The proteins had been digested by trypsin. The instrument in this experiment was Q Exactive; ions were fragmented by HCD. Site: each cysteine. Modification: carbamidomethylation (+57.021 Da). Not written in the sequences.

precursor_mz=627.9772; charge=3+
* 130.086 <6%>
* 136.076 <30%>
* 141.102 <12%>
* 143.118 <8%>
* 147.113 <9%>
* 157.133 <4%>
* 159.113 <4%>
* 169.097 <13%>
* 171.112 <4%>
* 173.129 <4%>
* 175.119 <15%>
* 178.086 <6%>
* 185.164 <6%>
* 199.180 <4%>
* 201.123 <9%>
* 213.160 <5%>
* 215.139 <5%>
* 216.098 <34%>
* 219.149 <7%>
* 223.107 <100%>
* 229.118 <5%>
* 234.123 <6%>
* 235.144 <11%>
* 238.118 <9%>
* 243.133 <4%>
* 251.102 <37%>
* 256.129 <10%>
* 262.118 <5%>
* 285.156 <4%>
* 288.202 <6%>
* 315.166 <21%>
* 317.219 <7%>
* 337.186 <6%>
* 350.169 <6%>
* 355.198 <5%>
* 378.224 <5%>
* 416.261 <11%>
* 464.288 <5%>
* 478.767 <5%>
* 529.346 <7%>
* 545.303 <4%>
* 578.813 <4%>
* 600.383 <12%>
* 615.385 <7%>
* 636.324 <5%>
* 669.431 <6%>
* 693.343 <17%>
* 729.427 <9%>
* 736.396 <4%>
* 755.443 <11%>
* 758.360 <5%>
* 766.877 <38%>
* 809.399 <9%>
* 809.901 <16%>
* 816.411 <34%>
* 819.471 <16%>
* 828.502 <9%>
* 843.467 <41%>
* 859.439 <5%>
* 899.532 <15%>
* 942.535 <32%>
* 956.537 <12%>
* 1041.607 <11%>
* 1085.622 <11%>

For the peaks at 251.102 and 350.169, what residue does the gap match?
Delta = 99.067; match: valine (V) (residue mass 99.068).

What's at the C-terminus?
Lysine [K].

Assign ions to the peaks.
ion	m/z
y1-NH3	130.086
imm(Y)	136.076
GL-CO internal	143.118
y1	147.113
y3^2	159.113
GL internal	171.112
a2	223.107
FN-CO internal	234.123
b2	251.102
FN internal	262.118
y3	317.219
b3	350.169
y4	464.288
y9^2	478.767
y11^2	578.813
y12^2	636.324
y13^2	693.343
y14-NH3^2	758.360
y14^2	766.877
y15^2	816.411
y8	819.471
y9	956.537

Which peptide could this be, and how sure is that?
SYVFNDAEHGANLFGLK
Confidence in the match: 0.99

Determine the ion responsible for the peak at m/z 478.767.
It is y9^2 at m/z 478.767: the last 9 residues (HGANLFGLK), charge 2+.